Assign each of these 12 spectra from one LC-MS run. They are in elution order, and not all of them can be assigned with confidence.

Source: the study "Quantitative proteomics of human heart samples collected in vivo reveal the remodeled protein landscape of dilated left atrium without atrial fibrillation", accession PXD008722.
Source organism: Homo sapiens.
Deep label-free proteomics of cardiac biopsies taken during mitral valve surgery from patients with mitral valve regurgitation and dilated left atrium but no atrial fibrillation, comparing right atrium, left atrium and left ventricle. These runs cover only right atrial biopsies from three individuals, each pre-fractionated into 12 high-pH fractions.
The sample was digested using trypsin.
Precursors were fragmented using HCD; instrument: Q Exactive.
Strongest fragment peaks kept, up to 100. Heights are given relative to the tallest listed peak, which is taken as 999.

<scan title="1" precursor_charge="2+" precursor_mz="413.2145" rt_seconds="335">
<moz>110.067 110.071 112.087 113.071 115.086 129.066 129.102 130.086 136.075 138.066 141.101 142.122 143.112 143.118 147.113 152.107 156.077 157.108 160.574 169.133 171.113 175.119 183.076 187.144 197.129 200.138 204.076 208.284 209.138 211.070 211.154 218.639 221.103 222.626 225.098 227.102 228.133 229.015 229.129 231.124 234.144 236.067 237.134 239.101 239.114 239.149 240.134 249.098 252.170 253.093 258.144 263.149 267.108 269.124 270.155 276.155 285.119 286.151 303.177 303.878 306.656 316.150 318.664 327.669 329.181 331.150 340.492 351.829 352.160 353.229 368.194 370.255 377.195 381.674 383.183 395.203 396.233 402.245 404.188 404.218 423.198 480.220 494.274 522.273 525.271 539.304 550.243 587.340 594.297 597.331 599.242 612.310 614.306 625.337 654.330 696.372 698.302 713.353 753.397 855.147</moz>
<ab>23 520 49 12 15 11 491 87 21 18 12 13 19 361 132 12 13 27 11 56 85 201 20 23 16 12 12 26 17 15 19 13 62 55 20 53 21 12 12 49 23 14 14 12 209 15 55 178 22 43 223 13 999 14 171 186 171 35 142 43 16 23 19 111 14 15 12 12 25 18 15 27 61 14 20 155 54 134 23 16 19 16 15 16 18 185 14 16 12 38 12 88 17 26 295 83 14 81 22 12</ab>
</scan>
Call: unidentified
Measured neutral mass: 824.414 Da

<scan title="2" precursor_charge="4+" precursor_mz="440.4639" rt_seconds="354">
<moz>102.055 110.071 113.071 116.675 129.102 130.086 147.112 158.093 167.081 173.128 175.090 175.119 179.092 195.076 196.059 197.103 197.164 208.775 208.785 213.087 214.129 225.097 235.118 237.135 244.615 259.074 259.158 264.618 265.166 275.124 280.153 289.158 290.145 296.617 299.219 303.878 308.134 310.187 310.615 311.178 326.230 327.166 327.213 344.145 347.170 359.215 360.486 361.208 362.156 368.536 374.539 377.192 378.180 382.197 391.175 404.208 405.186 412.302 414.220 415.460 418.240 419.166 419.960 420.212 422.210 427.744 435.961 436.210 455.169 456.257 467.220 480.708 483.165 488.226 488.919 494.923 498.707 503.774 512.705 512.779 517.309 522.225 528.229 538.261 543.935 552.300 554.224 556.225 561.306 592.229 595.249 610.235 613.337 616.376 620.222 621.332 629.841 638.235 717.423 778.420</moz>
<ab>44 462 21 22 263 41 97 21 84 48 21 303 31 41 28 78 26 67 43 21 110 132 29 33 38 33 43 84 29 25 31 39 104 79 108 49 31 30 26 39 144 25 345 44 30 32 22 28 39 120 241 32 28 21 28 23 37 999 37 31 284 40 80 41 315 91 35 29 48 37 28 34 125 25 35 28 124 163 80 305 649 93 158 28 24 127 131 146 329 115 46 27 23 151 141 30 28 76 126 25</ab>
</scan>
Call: unknown
Measured neutral mass: 1757.826 Da

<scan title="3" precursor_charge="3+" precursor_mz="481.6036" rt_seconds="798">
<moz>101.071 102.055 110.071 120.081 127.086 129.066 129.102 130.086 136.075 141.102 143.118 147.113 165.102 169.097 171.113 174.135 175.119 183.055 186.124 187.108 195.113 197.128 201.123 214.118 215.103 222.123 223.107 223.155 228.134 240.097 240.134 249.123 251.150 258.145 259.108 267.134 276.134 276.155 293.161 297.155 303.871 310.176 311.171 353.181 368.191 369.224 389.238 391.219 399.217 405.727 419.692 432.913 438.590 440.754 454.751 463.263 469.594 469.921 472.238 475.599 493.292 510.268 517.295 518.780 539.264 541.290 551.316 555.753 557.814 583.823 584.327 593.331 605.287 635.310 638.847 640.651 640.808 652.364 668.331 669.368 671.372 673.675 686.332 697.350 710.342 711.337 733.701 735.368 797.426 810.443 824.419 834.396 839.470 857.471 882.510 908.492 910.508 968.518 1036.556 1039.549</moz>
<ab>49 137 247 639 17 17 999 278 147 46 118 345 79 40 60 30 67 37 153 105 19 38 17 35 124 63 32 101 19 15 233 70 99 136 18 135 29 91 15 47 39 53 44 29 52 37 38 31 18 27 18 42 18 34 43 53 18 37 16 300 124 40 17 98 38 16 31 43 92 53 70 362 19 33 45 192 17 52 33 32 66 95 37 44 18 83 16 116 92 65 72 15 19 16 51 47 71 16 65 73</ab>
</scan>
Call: EKAENRVVQIEK - 0.98
Elemental formula: C61H107N19O21 | Calculated mass: 1441.7889 Da | Precursor error: +0.1 ppm | Bond coverage: 8 of 11 | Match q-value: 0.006 | Measured neutral mass: 1441.789 Da
Ions assigned: 101.071 (imm(Q)); 102.055 (a1); 129.102 (y1-H2O); 130.086 (y1-NH3); 147.113 (y1); 240.134 (b2-H2O); 258.145 (b2); 276.155 (y2); 311.171 (b3-H2O); 389.238 (y3); 438.590 (y11^3); 454.751 (b8-H2O^2); 475.599 (prec-H2O^3); 493.292 (y8^2); 517.295 (y4); 518.780 (b9-H2O^2); 557.814 (y9^2); 584.327 (b10^2); 593.331 (y10^2); 711.337 (b6-NH3); 908.492 (b8-H2O); 1036.556 (b9-H2O)

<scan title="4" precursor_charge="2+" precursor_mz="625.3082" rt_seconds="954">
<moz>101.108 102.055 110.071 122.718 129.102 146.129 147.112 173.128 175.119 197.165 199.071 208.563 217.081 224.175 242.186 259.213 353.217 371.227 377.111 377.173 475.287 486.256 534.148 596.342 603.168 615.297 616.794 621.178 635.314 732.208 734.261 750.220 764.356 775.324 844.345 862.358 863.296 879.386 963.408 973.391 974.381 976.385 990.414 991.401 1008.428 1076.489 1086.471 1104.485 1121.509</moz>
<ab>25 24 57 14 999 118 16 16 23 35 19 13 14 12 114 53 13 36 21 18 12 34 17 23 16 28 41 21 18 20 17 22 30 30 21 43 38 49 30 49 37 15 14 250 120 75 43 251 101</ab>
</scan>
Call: KLEEELEGM(ox)R - 0.85
Elemental formula: C51H88N14O20S | Calculated mass: 1248.6020 Da | Precursor error: -0.1 ppm | Bond coverage: 4 of 9 | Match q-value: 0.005 | Measured neutral mass: 1248.602 Da
Ions assigned: 101.108 (a1); 102.055 (imm(E)); 175.119 (y1); 224.175 (b2-H2O); 242.186 (b2); 353.217 (b3-H2O); 371.227 (b3); 616.794 (prec-NH3^2); 862.358 (y7-NH3); 879.386 (y7); 990.414 (y8-H2O); 991.401 (y8-NH3); 1008.428 (y8); 1104.485 (y9-NH3); 1121.509 (y9)

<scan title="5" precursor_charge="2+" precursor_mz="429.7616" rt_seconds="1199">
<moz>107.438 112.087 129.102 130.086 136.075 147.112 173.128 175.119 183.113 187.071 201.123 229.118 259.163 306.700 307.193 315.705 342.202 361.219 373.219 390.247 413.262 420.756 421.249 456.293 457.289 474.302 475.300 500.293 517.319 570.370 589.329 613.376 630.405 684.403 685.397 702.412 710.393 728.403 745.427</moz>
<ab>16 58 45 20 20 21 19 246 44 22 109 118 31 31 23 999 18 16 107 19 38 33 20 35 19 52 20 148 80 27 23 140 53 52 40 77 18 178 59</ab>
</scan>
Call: LDLSVRR - 0.55
Measured neutral mass: 857.509 Da
Ions assigned: 112.087 (imm(R-NH3)); 175.119 (y1); 201.123 (a2); 229.118 (b2); 259.163 (y4^2); 306.700 (y5-H2O^2); 307.193 (y5-NH3^2); 315.705 (y5^2); 342.202 (b3); 373.219 (y6^2); 413.262 (y3-NH3); 420.756 (prec-H2O^2); 421.249 (prec-NH3^2); 456.293 (internal LSVR); 500.293 (y4-NH3); 517.319 (y4); 613.376 (y5-NH3); 630.405 (y5); 684.403 (b6); 728.403 (y6-NH3); 745.427 (y6)

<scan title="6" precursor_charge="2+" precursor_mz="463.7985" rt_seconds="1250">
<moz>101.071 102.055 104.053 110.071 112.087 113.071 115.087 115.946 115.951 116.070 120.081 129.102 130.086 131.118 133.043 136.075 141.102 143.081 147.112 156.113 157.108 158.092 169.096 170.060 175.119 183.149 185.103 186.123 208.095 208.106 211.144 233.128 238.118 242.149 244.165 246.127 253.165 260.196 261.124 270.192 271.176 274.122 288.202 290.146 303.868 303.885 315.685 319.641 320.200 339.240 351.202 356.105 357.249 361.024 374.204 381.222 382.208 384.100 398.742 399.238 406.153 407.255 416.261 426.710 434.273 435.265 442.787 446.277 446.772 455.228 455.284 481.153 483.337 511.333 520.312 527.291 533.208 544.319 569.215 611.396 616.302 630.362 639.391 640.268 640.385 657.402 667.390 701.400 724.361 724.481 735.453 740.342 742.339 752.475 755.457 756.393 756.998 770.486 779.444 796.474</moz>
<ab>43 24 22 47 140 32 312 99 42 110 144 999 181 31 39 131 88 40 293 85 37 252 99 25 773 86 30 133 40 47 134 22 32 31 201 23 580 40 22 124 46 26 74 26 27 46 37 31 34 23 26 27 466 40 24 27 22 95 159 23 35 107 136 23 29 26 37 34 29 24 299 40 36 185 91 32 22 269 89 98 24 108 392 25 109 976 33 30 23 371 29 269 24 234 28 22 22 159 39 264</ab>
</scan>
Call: LRLQQLR - 0.90
Elemental formula: C40H75N15O10 | Calculated mass: 925.5821 Da | Precursor error: +0.3 ppm | Bond coverage: 6 of 6 | Measured neutral mass: 925.582 Da
Ions assigned: 101.071 (imm(Q)); 112.087 (imm(R-NH3)); 157.108 (y1-H2O); 158.092 (y1-NH3); 175.119 (y1); 242.149 (internal LQ); 253.165 (b2-NH3); 270.192 (b2); 271.176 (y2-NH3); 288.202 (y2); 320.200 (b5^2); 398.742 (y6-NH3^2); 399.238 (y3-NH3); 407.255 (y6^2); 416.261 (y3); 455.284 (prec-NH3^2); 483.337 (a4); 511.333 (b4); 527.291 (y4-NH3); 544.319 (y4); 611.396 (a5); 639.391 (b5); 657.402 (y5); 724.481 (a6); 735.453 (b6-NH3); 752.475 (b6); 796.474 (y6-NH3)

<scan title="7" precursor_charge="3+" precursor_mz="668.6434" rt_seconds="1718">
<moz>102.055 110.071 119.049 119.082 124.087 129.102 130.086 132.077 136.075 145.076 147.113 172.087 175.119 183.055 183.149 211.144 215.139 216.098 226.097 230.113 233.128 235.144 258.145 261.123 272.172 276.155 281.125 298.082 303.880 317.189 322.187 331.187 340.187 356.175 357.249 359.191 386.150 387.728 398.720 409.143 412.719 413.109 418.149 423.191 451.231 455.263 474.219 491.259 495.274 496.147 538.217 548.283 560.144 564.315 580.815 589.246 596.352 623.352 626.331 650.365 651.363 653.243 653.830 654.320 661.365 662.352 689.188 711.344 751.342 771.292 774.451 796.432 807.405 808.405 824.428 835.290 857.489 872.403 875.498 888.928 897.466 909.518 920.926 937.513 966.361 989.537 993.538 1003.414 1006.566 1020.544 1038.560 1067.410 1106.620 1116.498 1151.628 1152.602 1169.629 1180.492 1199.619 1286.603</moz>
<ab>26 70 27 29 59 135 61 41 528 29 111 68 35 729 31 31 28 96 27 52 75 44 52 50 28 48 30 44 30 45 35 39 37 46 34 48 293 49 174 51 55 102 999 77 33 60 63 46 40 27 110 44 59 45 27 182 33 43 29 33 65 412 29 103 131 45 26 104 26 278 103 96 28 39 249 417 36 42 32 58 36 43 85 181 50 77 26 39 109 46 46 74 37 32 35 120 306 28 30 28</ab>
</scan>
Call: no peptide assigned
Measured neutral mass: 2002.908 Da

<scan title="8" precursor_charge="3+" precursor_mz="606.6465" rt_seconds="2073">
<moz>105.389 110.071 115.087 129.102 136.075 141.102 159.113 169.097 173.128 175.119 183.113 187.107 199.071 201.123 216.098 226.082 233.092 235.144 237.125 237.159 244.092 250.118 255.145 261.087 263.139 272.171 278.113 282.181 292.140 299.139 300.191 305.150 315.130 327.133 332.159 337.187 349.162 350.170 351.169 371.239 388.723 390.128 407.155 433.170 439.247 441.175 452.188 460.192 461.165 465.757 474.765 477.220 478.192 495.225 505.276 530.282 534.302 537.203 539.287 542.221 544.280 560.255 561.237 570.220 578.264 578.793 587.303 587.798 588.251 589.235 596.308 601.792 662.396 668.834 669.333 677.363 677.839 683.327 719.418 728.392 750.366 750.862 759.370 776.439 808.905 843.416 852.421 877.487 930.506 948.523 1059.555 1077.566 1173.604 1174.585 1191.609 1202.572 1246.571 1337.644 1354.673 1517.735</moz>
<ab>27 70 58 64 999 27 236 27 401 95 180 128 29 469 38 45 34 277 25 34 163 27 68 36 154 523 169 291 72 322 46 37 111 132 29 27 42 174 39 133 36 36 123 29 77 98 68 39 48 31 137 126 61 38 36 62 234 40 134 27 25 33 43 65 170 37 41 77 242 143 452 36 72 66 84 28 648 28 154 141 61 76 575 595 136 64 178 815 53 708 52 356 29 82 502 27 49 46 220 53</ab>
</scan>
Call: no peptide assigned
Measured neutral mass: 1816.918 Da
A peptide near this m/z would explain some peaks: ISVYYNEATGGKYVPR [z=3] - 175.119 (y1); 201.123 (b2); 272.171 (y2); 300.191 (b3); 371.239 (y3); 534.302 (y4); 662.396 (y5); 719.418 (y6); 776.439 (y7); 877.487 (y8); 948.523 (y9); 1077.566 (y10); 1191.609 (y11); 1354.673 (y12); 1517.735 (y13)

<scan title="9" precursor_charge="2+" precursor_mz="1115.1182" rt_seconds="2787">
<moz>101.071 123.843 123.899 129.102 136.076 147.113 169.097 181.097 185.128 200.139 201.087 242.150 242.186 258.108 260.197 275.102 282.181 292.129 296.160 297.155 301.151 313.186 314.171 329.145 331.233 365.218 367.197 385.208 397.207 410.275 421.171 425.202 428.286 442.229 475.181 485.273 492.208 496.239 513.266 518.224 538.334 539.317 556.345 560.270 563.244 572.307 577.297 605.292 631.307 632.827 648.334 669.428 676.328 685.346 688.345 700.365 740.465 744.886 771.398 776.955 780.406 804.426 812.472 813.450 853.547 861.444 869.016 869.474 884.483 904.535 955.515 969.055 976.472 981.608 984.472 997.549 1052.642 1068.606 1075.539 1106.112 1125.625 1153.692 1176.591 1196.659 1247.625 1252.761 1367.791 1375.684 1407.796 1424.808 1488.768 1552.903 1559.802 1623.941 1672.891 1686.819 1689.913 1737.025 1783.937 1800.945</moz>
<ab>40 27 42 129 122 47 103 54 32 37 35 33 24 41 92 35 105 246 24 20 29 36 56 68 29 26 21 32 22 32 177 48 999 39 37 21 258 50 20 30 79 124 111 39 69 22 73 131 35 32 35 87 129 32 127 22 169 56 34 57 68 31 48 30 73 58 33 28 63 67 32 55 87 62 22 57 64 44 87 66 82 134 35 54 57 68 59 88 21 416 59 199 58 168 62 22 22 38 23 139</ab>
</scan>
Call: no confident match
Measured neutral mass: 2228.222 Da

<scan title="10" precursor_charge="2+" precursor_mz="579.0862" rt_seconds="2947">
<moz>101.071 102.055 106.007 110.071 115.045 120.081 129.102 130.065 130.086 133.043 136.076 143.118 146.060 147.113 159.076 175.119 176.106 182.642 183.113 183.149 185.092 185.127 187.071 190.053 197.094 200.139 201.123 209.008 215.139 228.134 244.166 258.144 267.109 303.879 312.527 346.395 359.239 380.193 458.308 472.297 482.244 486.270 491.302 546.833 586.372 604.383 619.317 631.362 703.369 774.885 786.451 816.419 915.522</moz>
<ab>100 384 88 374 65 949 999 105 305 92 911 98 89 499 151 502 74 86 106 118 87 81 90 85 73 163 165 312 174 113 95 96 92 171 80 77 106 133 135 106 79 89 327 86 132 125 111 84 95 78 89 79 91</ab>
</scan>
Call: unknown
Measured neutral mass: 1156.158 Da

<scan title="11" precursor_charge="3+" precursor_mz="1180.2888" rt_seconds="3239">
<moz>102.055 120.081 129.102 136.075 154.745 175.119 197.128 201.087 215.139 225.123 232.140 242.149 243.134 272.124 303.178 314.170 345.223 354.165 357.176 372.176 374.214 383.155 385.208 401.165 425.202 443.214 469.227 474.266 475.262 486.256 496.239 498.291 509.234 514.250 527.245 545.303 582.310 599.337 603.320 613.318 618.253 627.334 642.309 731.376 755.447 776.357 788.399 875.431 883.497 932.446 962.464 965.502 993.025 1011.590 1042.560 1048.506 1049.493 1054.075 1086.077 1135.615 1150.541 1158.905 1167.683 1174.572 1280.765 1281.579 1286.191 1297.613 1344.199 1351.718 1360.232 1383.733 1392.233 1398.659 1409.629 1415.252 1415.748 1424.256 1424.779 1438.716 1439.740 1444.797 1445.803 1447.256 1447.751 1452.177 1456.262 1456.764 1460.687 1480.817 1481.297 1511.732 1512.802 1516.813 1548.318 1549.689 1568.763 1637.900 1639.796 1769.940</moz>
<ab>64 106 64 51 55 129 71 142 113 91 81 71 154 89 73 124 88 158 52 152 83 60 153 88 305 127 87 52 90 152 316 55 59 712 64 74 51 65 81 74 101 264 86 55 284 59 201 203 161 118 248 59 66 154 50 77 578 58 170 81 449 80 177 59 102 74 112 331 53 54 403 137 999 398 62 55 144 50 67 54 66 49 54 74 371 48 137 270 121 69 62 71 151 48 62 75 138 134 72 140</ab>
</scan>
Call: no reliable match
Measured neutral mass: 3537.845 Da

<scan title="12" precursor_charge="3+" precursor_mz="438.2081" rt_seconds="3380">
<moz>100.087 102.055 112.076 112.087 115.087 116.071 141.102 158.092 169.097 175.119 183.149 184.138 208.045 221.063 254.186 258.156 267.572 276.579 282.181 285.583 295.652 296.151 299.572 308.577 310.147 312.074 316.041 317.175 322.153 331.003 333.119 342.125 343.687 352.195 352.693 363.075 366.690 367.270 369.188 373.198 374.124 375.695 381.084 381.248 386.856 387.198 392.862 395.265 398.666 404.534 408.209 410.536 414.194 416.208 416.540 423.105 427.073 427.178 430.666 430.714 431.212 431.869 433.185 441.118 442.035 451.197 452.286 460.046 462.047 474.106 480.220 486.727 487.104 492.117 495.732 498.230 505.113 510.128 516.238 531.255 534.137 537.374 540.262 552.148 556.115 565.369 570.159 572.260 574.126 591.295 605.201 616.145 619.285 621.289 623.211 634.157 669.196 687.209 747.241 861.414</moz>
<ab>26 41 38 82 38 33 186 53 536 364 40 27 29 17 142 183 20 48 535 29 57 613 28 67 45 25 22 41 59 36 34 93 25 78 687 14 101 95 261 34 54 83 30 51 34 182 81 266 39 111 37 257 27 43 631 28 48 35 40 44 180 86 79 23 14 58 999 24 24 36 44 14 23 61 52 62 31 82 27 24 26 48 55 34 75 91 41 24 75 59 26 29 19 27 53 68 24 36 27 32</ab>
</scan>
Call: unidentified
Measured neutral mass: 1311.602 Da